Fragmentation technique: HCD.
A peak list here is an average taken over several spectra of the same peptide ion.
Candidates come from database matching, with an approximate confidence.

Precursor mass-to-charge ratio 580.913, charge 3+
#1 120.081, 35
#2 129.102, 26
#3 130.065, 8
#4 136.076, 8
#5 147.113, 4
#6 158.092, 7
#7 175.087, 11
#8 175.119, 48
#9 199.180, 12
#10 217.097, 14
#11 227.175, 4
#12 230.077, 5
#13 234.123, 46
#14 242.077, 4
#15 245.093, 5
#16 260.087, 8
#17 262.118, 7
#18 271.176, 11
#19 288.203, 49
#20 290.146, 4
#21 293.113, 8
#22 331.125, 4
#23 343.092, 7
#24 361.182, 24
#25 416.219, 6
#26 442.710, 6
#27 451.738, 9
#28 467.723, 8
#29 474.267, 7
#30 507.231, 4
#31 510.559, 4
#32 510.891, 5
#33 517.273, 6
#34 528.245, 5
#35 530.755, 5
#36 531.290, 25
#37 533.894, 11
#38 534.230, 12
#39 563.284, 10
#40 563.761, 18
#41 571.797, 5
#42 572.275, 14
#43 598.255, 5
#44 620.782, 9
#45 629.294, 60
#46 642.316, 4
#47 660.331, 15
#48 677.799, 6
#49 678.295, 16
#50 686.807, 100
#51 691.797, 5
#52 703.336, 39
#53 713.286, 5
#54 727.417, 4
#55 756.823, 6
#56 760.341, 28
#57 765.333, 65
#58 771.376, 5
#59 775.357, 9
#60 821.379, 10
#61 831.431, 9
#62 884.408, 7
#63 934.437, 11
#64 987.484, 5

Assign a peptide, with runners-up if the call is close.
NFDNM(ox)R(carb)EDEGLADR, 99%

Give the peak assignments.
120.081 → Imm-F
158.092 → y(1)-NH3
175.119 → y(1)
234.123 → a(2)
245.093 → b(2)-NH3
262.118 → b(2)
290.146 → y(2)
361.182 → y(3)
474.267 → y(4)
531.290 → y(5)
642.316 → y(6)-H2O
660.331 → y(6)
775.357 → y(7)